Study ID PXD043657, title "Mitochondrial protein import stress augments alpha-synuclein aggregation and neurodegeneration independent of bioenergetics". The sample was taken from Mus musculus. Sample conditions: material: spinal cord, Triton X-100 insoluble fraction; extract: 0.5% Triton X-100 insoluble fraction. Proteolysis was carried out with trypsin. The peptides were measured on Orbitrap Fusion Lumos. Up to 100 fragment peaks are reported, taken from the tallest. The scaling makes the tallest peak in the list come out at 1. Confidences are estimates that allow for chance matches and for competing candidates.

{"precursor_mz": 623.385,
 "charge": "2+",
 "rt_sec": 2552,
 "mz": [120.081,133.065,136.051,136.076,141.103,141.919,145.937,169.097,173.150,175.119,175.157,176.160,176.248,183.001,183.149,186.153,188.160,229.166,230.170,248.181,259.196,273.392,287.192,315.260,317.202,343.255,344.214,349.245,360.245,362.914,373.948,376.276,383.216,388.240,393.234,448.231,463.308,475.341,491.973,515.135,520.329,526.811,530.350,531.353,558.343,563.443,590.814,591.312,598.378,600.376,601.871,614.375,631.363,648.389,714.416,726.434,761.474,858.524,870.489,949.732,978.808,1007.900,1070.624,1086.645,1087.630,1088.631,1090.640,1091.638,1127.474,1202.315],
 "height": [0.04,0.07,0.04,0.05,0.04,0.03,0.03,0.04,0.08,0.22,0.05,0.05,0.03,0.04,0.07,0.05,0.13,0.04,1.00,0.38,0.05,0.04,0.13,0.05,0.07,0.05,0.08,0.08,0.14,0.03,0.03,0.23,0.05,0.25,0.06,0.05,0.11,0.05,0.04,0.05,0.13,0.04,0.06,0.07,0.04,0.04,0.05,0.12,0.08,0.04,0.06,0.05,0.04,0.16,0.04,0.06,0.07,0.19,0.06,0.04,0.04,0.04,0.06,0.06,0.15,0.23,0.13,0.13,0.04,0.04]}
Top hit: (+229.16)-GTPIQGSK(+229.16) 99%
Modified residues: a TMT 6/10/11-plex tag on the N-terminus and a TMT 6/10/11-plex tag on K8 | Calculated monoisotopic mass: 1244.7494 Da | From protein: Dystonin (Dst, Q91ZU6) | Location: 7266-7273 | Neutral mass: 1244.755 Da | Stretches of unproven order: none
Annotated peaks:
230.170: whole tag
259.196: a1
287.192: b1
360.245: a2
376.276: y1
388.240: b2
463.308: y2
520.329: y3
598.378: b4
614.375: precursor-H2O²⁺
631.363: y4-NH3
648.389: y4
726.434: b5
761.474: y5
858.524: y6
870.489: b7